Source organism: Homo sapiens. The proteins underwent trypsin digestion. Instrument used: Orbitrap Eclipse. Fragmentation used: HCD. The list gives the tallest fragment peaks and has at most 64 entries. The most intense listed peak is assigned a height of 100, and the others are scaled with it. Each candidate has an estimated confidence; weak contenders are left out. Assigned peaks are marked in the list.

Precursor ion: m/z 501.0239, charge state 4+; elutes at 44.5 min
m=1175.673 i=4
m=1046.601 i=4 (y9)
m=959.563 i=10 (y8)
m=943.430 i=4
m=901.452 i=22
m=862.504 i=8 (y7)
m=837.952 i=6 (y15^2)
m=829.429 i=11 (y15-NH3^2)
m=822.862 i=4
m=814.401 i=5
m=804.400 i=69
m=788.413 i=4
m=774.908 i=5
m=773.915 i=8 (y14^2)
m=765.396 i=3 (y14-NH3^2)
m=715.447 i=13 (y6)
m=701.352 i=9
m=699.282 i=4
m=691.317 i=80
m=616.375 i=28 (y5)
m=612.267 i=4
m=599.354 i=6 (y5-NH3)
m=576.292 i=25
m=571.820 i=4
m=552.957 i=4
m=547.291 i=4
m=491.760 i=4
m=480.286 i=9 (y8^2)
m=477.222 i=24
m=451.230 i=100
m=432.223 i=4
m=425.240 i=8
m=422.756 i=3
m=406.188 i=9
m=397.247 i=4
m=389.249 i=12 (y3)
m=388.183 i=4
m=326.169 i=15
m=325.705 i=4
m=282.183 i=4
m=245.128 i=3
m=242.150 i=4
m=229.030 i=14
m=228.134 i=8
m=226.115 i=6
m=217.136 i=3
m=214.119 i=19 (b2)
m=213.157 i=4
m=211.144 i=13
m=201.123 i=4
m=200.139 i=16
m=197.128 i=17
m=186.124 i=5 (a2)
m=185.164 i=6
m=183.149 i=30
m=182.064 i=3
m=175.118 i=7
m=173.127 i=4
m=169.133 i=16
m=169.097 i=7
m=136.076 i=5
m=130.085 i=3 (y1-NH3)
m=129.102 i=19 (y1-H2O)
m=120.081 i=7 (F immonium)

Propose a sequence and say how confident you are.
VNIQGGKEESPFVNINKK (confidence 0.99)
Apparently also in the isolation window: VPLDVAC(cam)AR/2 at m/z 500.76, with y1 175.118, b2 197.128, y3 406.188, b4 425.240, y4 477.222, y5 576.292, y6 691.317, y7 804.400, y8 901.452